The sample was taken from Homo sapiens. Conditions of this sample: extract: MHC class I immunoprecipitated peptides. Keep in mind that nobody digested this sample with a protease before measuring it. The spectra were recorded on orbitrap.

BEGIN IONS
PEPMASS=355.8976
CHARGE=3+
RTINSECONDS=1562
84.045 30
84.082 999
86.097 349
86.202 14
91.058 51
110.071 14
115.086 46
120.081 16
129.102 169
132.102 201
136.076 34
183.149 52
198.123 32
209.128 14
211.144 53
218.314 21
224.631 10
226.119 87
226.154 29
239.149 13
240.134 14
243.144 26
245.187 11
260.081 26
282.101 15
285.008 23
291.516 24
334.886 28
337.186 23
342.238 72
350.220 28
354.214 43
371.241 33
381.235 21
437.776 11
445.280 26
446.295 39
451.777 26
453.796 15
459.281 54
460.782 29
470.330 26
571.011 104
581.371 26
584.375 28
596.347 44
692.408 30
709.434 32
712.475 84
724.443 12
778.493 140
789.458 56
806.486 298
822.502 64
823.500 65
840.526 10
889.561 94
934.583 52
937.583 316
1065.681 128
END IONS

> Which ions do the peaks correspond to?
132.102 is y1 +L; 245.187 is y2 +L; 342.238 is y3 +P; 470.330 is y4 +K; 584.375 is y5 +N; 712.475 is y6 +K; 840.526 is y7 +Q; 937.583 is y8 +P; 226.154 is b2 +KP; 354.214 is b3 +Q; 596.347 is b5 +KN; 724.443 is b6 +K; 934.583 is b8 +PL; 823.500 is y7-NH3; 460.782 is y8-NH3++; 209.128 is b2-NH3; 337.186 is b3-NH3; 459.281 is b8-NH3++; 350.220 is precursor-NH3+++; 1065.681 is precursor; 371.241 is internal KNK; 84.045 is Q-NH3 immonium; 84.082 is K-NH3 immonium; 86.097 is L/I immonium

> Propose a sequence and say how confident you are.
KPQKNKPLL [99%]

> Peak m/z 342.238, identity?
Assignment for m/z 342.238: y3, i.e. the last 3 residues (PLL), charge 1+.

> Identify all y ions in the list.
y1, y2, y3, y4, y5, y6, y7 and y8.